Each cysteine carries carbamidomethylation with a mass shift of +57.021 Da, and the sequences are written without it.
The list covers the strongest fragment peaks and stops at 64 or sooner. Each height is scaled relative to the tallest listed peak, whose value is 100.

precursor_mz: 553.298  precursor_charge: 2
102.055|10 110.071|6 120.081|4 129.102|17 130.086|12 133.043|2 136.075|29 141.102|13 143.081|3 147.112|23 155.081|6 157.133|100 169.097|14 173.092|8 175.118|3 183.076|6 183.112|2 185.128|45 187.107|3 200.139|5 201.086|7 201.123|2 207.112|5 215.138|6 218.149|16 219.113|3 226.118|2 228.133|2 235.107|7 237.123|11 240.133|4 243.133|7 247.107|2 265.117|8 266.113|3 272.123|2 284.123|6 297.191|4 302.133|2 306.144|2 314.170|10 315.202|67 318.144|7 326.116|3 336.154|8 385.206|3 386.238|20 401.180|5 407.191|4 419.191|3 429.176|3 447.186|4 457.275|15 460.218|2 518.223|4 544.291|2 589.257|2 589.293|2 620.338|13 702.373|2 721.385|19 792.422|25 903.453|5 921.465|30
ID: ALEATYAAPAK (confidence 0.99)
Mods: none; Elemental formula: C50H80N12O16; Theoretical neutral mass: 1104.5815 Da; Share of listed intensity explained: 90%; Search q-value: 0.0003; Protein match: KH domain containing protein (Bma-nova-1, A0A4E9FP06); Taxon: Brugia malayi; Order taken from the database: A1-L2
Peak identities:
102.055|10(imm E) 110.071|6(?) 120.081|4(?) 129.102|17(y1-H2O) 130.086|12(y1-NH3) 133.043|2(?) 136.075|29(imm Y) 141.102|13(internal AP-CO) 143.081|3(internal AA) 147.112|23(y1) 155.081|6(internal AT-H2O) 157.133|100(a2) 169.097|14(internal AP) 173.092|8(internal AT) 175.118|3(?) 183.076|6(internal EA-H2O) 183.112|2(?) 185.128|45(b2) 187.107|3(?) 200.139|5(y2-H2O) 201.086|7(internal EA) 201.123|2(y2-NH3) 207.112|5(internal YA-CO) 215.138|6(internal LE-CO) 218.149|16(y2) 219.113|3(?) 226.118|2(?) 228.133|2(?) 235.107|7(internal YA) 237.123|11(internal TY-CO) 240.133|4(internal AAP) 243.133|7(internal LE) 247.107|2(internal TY-H2O) 265.117|8(internal TY) 266.113|3(?) 272.123|2(?) 284.123|6(internal EAT-H2O) 297.191|4(y3-H2O) 302.133|2(internal EAT) 306.144|2(internal YAA) 314.170|10(b3) 315.202|67(y3) 318.144|7(internal ATY-H2O) 326.116|3(?) 336.154|8(internal ATY) 385.206|3(b4) 386.238|20(y4) 401.180|5(?) 407.191|4(internal ATYA) 419.191|3(?) 429.176|3(?) 447.186|4(?) 457.275|15(y5) 460.218|2(?) 518.223|4(?) 544.291|2(precursor-H2O^2) 589.257|2(?) 589.293|2(?) 620.338|13(y6) 702.373|2(?) 721.385|19(y7) 792.422|25(y8) 903.453|5(y9-H2O) 921.465|30(y9)

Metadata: Species sampled: Brugia malayi. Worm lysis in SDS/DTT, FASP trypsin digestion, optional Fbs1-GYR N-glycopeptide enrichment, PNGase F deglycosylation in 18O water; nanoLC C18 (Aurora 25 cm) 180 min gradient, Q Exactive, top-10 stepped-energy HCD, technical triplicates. Sample details: material: microfilariae; time: microfilariae; treatment: PNGase F deglycosylation in 18O water; extract: total tryptic peptides (no enrichment). Proteins were cut into peptides with trypsin. The mass spectrometer used was Q Exactive, with HCD as the fragmentation method.